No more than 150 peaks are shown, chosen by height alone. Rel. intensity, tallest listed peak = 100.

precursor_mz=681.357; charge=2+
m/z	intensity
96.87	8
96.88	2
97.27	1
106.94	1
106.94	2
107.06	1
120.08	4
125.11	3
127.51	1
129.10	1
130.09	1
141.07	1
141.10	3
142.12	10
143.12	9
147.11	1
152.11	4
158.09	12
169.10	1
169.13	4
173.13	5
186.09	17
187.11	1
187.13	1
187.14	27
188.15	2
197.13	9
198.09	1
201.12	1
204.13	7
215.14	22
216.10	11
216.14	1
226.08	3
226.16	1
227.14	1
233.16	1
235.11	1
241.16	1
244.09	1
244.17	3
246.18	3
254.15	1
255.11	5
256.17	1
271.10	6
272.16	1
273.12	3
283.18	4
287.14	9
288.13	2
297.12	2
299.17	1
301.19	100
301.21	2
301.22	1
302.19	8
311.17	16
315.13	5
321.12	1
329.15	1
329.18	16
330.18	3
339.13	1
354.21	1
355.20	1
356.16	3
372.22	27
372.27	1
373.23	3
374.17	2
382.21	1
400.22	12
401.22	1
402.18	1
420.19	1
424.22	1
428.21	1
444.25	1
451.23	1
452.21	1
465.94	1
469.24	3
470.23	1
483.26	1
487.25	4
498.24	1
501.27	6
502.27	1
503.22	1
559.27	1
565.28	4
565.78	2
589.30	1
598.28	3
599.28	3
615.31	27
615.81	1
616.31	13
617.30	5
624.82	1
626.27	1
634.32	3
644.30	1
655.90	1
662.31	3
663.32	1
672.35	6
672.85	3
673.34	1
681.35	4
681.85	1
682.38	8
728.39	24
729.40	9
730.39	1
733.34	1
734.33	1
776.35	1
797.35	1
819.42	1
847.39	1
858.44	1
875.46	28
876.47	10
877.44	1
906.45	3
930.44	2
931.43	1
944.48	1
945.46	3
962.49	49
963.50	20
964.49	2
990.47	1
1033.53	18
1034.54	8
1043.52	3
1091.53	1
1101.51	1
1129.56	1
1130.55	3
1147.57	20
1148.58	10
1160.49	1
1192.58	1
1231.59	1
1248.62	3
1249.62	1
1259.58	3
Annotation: 204.13 [y1], 301.19 [y2], 372.22 [y3], 501.27 [y4], 615.31 [y5], 728.39 [y6], 875.46 [y7], 962.49 [y8], 1033.53 [y9], 1147.57 [y10], 1248.62 [y11], 624.82 [y11²⁺], 215.14 [b2], 329.18 [b3], 400.22 [b4], 487.25 [b5], 634.32 [b6], 187.11 [y1-NH3], 283.18 [y2-H2O], 354.21 [y3-H2O], 355.20 [y3-NH3], 483.26 [y4-H2O], 598.28 [y5-NH3], 858.44 [y7-NH3], 944.48 [y8-H2O], 945.46 [y8-NH3], 1129.56 [y10-H2O], 1130.55 [y10-NH3], 565.28 [y10-H2O²⁺], 1231.59 [y11-NH3], 197.13 [b2-H2O], 311.17 [b3-H2O], 382.21 [b4-H2O], 469.24 [b5-H2O], 470.23 [b5-NH3], 617.30 [b6-NH3], 1043.52 [b10-H2O], 187.14 [a2], 672.35 [precursor-H2O²⁺], 141.10 [int. AP-CO], 158.09 [int. NA-CO], 169.10 [int. AP], 186.09 [int. NA], 198.09 [int. TN-H2O], 216.10 [int. TN], 226.08 [int. NE-H2O], 235.11 [int. SF], 244.09 [int. NE], 255.11 [int. NAS-H2O], 273.12 [int. NAS], 287.14 [int. TNA], 297.12 [int. NEA-H2O], 315.13 [int. NEA], 374.17 [int. TNAS], 420.19 [int. NASF], 428.21 [int. INEA], 120.08 [imm F], 188.15 [a2 M+1], 216.14 [b2 M+1], 302.19 [y2 M+1], 373.23 [y3 M+1], 401.22 [b4 M+1], 502.27 [y4 M+1], 565.78 [y10-H2O²⁺ M+1], 616.31 [y5 M+1], 672.85 [precursor-H2O²⁺ M+1], 729.40 [y6 M+1], 876.47 [y7 M+1], 963.50 [y8 M+1], 1034.54 [y9 M+1], 1148.58 [y10 M+1], 1249.62 [y11 M+1]
Candidate: LTNASFINEAPK[Carbamidomethyl]
Confidence: moderate, 75%

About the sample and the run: Sample conditions: organism: Synechococcus; treatment: cyanophage infection. The sample was digested using trypsin. Fragmentation was carried out by HCD, with Q Exactive as the instrument.